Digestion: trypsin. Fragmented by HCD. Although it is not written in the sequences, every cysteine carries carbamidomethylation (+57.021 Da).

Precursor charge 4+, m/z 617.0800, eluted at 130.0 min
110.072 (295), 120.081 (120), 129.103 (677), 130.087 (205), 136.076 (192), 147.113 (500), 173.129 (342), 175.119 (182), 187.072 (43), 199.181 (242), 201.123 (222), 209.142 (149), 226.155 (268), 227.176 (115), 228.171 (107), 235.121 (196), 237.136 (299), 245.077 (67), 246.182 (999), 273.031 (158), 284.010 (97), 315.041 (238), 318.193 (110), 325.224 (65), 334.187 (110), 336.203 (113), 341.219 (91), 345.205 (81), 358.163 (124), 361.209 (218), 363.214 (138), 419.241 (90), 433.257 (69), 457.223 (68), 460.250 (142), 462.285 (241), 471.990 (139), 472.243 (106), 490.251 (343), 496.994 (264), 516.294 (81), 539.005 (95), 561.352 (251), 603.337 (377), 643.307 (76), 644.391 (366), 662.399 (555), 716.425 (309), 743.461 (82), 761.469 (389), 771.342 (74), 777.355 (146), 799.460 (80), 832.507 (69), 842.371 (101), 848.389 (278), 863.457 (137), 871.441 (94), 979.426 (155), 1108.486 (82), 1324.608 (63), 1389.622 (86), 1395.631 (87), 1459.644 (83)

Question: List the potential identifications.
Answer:
#1 KPHVVTVAGENRDAQM[+15.9949]LIEDVK	near certain, 99%

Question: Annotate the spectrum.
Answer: y1 147.113; y2 246.182; y3 361.209; y4 490.251; y5 603.337; y6 716.425; y7 863.457; b2 226.155; b3 363.214; b4 462.285; b5 561.352; b6 662.399; b7 761.469; b8 832.507; y1-H2O 129.103; y1-NH3 130.087; y2-H2O 228.171; y4-H2O 472.243; y7-CH4SO 799.460; b3-H2O 345.205; b6-H2O 644.391; b7-H2O 743.461; internal-VT-CO 173.129; internal-GE 187.072; internal-LI-CO 199.181; internal-VT 201.123; internal-HV-CO 209.142; internal-LI 227.176; internal-PH 235.121; internal-HV 237.136; internal-ED 245.077; internal-PHV 334.187; internal-HVV 336.203; internal-IED 358.163; internal-PHVV 433.257; H immonium 110.072

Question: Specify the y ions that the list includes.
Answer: y1, y2, y3, y4, y5, y6 and y7.

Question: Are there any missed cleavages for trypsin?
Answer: 1 (after R12).

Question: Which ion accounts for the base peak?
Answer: The peak at m/z 246.182 is the ion y2, which here means the last 2 residues (VK), charge 1+.